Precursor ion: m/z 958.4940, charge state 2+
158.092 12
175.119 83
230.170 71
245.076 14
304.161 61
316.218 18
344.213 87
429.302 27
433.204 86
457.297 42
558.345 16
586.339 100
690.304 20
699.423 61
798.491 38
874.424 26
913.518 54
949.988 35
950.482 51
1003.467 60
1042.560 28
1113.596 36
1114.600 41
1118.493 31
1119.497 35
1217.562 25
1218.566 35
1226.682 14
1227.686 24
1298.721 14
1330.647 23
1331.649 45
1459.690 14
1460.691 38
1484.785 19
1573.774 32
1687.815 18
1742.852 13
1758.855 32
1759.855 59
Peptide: no peptide assigned

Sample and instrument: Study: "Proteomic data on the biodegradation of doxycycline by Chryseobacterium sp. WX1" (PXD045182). Source species: Chryseobacterium sp. P567. The sample: strain: WX1; material: cells; time: 24 h; medium: doxycycline degradation medium. Proteins were cut into peptides with trypsin. These are HCD spectra acquired on Orbitrap Exploris 480.